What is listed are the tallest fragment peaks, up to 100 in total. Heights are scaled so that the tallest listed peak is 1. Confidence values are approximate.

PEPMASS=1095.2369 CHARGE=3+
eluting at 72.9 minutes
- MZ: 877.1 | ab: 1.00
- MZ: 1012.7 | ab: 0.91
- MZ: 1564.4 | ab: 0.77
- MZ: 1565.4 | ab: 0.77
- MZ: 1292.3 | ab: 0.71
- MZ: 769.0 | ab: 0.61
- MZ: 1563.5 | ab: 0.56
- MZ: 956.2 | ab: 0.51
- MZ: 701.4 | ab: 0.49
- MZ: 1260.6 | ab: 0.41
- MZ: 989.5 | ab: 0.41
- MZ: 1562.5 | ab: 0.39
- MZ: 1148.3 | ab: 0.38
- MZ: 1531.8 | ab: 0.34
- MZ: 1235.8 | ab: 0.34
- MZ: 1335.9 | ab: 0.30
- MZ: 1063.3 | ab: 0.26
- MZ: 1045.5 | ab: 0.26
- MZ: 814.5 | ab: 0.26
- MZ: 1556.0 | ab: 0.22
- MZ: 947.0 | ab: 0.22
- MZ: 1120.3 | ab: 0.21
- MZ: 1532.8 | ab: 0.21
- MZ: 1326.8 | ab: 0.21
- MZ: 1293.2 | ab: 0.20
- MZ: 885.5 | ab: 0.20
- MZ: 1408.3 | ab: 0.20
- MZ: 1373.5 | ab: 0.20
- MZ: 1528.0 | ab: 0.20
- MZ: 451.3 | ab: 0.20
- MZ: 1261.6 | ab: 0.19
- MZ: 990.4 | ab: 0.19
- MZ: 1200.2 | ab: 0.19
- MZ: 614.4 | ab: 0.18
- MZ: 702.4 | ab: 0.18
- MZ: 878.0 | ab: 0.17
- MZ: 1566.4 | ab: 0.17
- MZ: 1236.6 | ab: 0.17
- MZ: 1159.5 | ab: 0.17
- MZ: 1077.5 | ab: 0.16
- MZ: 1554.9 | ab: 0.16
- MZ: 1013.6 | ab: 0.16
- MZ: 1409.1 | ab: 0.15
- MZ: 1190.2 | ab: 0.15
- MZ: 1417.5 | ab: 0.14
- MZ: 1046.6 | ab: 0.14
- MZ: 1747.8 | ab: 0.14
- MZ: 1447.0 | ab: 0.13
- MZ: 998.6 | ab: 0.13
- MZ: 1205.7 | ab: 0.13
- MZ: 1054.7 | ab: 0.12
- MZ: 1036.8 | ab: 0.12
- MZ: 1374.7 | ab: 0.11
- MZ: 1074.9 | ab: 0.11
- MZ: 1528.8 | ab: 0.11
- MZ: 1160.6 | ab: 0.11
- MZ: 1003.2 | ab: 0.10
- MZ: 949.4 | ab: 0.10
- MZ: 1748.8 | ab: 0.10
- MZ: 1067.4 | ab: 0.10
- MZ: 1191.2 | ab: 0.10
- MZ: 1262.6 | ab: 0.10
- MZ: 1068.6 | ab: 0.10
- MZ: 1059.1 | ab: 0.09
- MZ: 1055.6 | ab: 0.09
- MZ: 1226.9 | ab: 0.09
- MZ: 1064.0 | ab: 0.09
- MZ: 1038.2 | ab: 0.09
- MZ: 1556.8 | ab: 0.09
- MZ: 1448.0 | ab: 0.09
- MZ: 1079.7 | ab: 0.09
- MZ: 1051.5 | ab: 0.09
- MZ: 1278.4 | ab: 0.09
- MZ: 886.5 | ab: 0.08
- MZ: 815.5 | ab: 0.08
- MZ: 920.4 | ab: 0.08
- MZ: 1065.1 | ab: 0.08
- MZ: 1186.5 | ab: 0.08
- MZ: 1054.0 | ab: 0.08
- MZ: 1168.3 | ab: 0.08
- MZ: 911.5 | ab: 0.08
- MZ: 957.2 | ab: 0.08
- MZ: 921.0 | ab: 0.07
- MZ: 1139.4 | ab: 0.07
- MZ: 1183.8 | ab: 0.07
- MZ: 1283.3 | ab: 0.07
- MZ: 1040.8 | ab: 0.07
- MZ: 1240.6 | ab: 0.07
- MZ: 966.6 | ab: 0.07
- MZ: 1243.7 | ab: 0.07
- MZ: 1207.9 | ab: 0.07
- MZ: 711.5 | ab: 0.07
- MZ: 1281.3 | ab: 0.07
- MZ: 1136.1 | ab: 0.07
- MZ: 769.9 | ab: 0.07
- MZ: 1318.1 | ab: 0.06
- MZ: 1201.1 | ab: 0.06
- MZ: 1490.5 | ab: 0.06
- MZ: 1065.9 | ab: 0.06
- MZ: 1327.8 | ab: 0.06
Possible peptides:
1. [TMTpro]-SFSTFDK[TMTpro]DTDSAITNC[Carbamidomethyl]ALSYK[TMTpro] - very strong, 99%
PTMs: a TMTpro tag on the N-terminus, a TMTpro tag on K7, carbamidomethylation on C16 and a TMTpro tag on K21; Formula: C126[13C]21H230N28[15N]6O47S; Monoisotopic mass: 3282.6900 Da; Protein match: Tenascin (TNC, P24821); Protein positions: 2121-2141; Observed mass: 3282.689 Da; Stretches of unproven order: F2-F5, T9-D10
What each peak is:
mz,ion
877.1,b10 2+
1012.7,b13 2+
1292.3,b18 2+
769.0,b8 2+
956.2,b12 2+
701.4,y3
1260.6,y8
989.5,b6
1148.3,y15 2+
1531.8,y11
1235.8,b17 2+
1335.9,b19 2+
1063.3,b14 2+
1045.5,y6
814.5,y4
947.0,b12-H2O 2+
1120.3,b15 2+
1532.8,y11 isotope
1326.8,b19-H2O 2+
885.5,y5
1408.3,b20-H2O 2+
451.3,y1
1261.6,y8 isotope
990.4,b6 isotope
1200.2,b16 2+
614.4,y2
702.4,y3 isotope
1159.5,y7
1417.5,b20 2+
1046.6,y6 isotope
1747.8,y13
1447.0,y20 2+
1205.7,y16 2+
1160.6,y7 isotope
1748.8,y13 isotope
886.5,y5 isotope
815.5,y4 isotope
920.4,b11 2+
1054.0,b14-H2O 2+
911.5,b11-H2O 2+
1283.3,b18-H2O 2+
1243.7,y8-NH3
711.5,b7 2+

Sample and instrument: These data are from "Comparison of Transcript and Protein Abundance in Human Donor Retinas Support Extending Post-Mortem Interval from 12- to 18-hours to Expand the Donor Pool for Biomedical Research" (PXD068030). The sample originates from Homo sapiens. Conditions of this sample: material: retina (macular punch inferior to fovea); mixed in multiplex: post-mortem interval 12 h and 18 h, 7 donors; fraction: high pH fraction 31% acetonitrile. Proteins were digested with trypsin. Fragmentation: CID; instrument: Orbitrap Eclipse. The fragment scans are low resolution (about ±0.5 m/z).